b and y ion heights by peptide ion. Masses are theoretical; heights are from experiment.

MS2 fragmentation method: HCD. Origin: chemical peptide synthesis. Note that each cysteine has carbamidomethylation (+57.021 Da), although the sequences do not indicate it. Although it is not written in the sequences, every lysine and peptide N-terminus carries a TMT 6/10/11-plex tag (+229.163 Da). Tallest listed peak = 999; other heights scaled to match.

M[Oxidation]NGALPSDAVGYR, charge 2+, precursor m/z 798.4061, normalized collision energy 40
1) (175.119,350) y1
2) (338.182,50) y2
3) (377.206,30) b1
4) (395.204,80) y3
5) (491.249,10) b2
6) (494.272,60) y4
7) (548.270,60) b3
8) (565.309,999) y5
9) (619.307,90) b4
10) (680.336,60) y6
11) (732.391,100) b5
12) (767.368,30) y7
13) (864.421,290) y8
14) (977.505,60) y9
15) (1031.503,20) b8
16) (1048.542,50) y10
17) (1105.564,80) y11
18) (1219.607,140) y12

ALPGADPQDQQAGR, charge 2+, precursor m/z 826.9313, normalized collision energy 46
1) (175.119,140) y1
2) (232.140,50) y2
3) (301.207,999) b1
4) (303.178,60) y3
5) (414.291,280) b2
6) (431.236,40) y4
7) (559.295,300) y5
8) (568.366,50) b4
9) (639.403,20) b5
10) (674.322,40) y6
11) (754.430,120) b6
12) (802.380,10) y7
13) (899.433,440) y8
14) (1239.571,10) y12

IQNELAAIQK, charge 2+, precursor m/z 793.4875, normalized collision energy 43
1) (343.254,849) b1
2) (376.276,749) y1
3) (471.313,579) b2
4) (504.334,769) y2
5) (585.356,440) b3
6) (617.418,400) y3
7) (688.456,390) y4
8) (714.398,999) b4
9) (759.493,340) y5
10) (827.482,629) b5
11) (872.577,160) y6
12) (898.520,749) b6
13) (969.557,529) b7
14) (1001.619,50) y7
15) (1082.641,150) b8
16) (1115.662,60) y8
17) (1210.699,40) b9
18) (1243.721,70) y9

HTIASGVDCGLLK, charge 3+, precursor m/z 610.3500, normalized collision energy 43
1) (234.642,50) b2++
2) (291.184,80) b3++
3) (326.703,120) b4++
4) (367.229,370) b1
5) (370.219,60) b5++
6) (376.276,999) y1
7) (398.729,130) b6++
8) (468.277,559) b2
9) (489.360,909) y2
10) (505.777,60) b8++
11) (581.361,300) b3
12) (602.444,160) y3
13) (652.398,250) b4
14) (659.465,300) y4
15) (739.430,100) b5
16) (796.451,320) b6
17) (819.496,70) y5
18) (895.520,50) b7
19) (934.523,80) y6
20) (1010.547,100) b8